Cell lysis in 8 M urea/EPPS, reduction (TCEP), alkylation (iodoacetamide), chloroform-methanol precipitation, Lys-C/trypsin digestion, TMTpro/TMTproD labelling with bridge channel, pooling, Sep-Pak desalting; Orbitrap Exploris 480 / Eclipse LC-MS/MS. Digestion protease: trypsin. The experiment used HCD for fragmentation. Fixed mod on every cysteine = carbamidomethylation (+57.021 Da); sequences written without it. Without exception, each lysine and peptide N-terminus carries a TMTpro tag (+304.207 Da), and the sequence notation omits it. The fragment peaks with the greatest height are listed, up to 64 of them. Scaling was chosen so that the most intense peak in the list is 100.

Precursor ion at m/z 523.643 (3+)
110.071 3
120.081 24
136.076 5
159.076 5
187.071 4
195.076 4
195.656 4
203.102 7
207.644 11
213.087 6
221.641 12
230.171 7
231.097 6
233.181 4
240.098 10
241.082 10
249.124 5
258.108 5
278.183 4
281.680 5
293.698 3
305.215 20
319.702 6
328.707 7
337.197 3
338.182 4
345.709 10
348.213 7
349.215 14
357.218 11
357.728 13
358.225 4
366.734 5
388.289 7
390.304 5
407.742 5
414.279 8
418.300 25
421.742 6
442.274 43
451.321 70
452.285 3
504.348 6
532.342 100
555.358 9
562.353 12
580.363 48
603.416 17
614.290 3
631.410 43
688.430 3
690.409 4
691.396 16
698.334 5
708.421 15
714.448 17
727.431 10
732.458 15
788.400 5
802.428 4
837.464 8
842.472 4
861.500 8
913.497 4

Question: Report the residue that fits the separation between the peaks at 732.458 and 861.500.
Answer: The separation is 129.042, consistent with glutamate (E) at residue mass 129.043.

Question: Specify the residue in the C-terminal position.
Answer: Residue: lysine (K).

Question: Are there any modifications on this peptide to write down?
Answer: No, there is none to report.

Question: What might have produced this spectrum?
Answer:
- LNVTEQEK	0.99

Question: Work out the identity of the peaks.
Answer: 203.102 TE-CO internal; 213.087 TE-H2O internal; 231.097 TE internal; 240.098 EQ-H2O internal; 258.108 EQ internal; 281.680 y2-H2O 2+; 305.215 cleaved tag; 345.709 y3-H2O 2+; 390.304 a1; 418.300 b1; 451.321 y1; 504.348 a2; 532.342 b2; 562.353 y2-H2O; 580.363 y2; 603.416 a3; 631.410 b3; 690.409 y3-H2O; 691.396 y3-NH3; 708.421 y3; 714.448 b4-H2O; 732.458 b4; 837.464 y4; 861.500 b5

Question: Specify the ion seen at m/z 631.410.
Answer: m/z 631.410 corresponds to b3, i.e. the first 3 residues (LNV), charge 1+.

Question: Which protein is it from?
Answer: Alpha-enolase (ENO1, P06733), residues 82 to 89.